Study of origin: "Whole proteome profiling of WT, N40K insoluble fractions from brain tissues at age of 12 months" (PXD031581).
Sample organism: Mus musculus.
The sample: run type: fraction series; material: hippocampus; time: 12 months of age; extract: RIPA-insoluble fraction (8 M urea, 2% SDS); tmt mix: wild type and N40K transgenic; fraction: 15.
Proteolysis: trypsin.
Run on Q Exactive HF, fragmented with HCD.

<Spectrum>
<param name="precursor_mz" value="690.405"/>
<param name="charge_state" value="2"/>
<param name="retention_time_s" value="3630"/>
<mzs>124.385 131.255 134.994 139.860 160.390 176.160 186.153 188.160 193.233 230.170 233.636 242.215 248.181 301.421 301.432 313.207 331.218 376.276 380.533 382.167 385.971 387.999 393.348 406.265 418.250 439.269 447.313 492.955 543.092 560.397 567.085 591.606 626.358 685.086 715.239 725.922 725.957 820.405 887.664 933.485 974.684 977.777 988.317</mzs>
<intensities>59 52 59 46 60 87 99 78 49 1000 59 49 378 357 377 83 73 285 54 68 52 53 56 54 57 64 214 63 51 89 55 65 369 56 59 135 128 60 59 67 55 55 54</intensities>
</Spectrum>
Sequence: (tmt)-TSWSELAK(tmt)
Posterior probability: 98%
Alternatives: -
Modifications: a TMT 6/10/11-plex tag on the N-terminus and a TMT 6/10/11-plex tag on K8
Bonds covered: 5 of 7
Source protein: WD repeat-containing protein 19 (Wdr19, Q3UGF1)
Order taken from the database: W3-E5
Labelled peaks: 230.170 tag ion, 376.276 y1, 447.313 y2, 560.397 y3, 331.218 b1, 933.485 b6, 820.405 b5, 418.250 b2